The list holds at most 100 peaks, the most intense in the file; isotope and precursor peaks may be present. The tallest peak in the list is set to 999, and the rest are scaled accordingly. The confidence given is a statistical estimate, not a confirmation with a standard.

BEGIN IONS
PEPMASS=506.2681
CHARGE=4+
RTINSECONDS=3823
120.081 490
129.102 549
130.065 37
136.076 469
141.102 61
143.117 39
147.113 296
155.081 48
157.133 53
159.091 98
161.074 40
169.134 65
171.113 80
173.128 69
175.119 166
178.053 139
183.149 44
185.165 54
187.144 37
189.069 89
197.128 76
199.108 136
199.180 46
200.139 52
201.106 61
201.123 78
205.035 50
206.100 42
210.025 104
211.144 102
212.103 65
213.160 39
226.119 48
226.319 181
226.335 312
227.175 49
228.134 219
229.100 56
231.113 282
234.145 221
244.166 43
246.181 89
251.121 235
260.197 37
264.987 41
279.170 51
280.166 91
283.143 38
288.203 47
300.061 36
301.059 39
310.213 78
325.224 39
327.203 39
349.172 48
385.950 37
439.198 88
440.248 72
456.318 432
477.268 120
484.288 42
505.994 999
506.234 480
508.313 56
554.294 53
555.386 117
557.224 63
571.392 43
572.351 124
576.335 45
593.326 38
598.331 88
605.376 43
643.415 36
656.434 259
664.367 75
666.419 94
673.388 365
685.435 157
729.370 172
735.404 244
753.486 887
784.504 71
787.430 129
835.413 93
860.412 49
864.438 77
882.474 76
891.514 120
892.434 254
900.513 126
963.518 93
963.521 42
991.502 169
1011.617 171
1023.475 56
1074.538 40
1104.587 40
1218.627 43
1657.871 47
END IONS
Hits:
  MGVGRLDMYVLNPVKDSK | 0.99
Mass error: -0.3 ppm
Cleavages seen: 12 of 17
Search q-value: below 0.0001
Assigned peaks: y1 147.113, y2 234.145, y3 349.172, y4 477.268, y5 576.335, y6 673.388, y7 787.430, y8 900.513, b2 189.069, b7 729.370, b8 860.412, b9 1023.475, y1-H2O 129.102, a2 161.074, immonium Y 136.076
Apparently also in the isolation window: LNVLANVIR/2 at m/z 506.32, with y1 175.119, b2 228.134, y2 288.203, b3 327.203, y5 572.351, y6 685.435, y7 784.504

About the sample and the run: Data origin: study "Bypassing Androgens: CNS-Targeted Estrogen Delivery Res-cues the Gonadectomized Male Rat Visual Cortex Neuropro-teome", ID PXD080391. Source species: Rattus norvegicus. Conditions of this sample: strain: Brown Norway; material: visual cortex. Digestion of the proteins employed trypsin. Acquisition instrument: Orbitrap Exploris 480.